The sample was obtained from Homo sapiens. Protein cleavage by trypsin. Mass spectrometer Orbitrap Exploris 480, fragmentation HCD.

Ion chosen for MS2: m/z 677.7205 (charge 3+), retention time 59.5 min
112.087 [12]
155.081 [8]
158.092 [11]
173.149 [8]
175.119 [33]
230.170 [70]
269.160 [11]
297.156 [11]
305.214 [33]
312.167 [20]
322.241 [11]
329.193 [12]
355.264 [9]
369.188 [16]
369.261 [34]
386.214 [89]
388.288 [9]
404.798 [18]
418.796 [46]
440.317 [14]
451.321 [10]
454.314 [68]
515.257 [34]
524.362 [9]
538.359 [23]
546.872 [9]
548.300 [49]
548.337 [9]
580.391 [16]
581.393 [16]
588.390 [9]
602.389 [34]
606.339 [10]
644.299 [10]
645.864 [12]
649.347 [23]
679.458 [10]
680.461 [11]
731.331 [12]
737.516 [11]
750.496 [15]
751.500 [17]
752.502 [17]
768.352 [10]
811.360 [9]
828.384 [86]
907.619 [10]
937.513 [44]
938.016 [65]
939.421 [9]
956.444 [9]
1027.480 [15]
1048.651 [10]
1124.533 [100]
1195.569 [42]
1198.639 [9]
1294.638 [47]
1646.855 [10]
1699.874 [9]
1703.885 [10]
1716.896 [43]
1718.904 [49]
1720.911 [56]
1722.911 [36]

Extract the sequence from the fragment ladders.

With a charge of 3+, the precursor at m/z 677.7205 amounts to 2030.140 Da as a neutral molecule.

The y series is read from the C-terminus and starts from water plus a proton (19.018):
y1 175.119: +156.101 = R
y3 329.193: +154.074 = a gap that fits G + P (order open)
y4 386.214: +57.021 = G
y5 515.257: +129.043 = E
y6 644.299: +129.042 = E
y7 731.331: +87.032 = S
y8 828.384: +97.053 = P
y9 956.444: +128.060 = Q
y10 1027.480: +71.036 = A
y11 1124.533: +97.053 = P
y12 1195.569: +71.036 = A
y13 1294.638: +99.069 = V
Subtracting the last y ion from MH+: 736.51 = K(+304.21) with the terminal +304.21

b ladder, starting at 1.007 for a proton, read from the N-terminus:
b1 737.516: +736.509 = K(+304.21) with the terminal +304.21
b3 907.619: +170.103 = a gap that fits A + V, or G + L/I (order open)

Reading, N- to C-terminus: (tmtpro)-K(tmtpro)VAPAQPSEEG[154.074 Da]R (unresolved stretches are given as masses).

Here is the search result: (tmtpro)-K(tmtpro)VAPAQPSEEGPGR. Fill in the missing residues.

The gap of 154.074 is PG, calculated 154.074.
Its calculated mass is 2030.141 Da, and the precursor gives 2030.140.

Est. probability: 0.99
Assigned peaks: 112.087 imm(R-NH3) | 155.081 GP internal | 158.092 y1-NH3 | 175.119 y1 | 297.156 PAQ internal | 305.214 cleaved tag | 312.167 y3-NH3 | 329.193 y3 | 369.188 y4-NH3 | 369.261 b1^2 | 386.214 y4 | 418.796 b2^2 | 454.314 b3^2 | 515.257 y5 | 538.359 b5^2 | 602.389 b6^2 | 644.299 y6 | 731.331 y7 | 737.516 b1 | 811.360 y8-NH3 | 828.384 y8 | 907.619 b3 | 939.421 y9-NH3 | 956.444 y9 | 1027.480 y10 | 1124.533 y11 | 1195.569 y12 | 1294.638 y13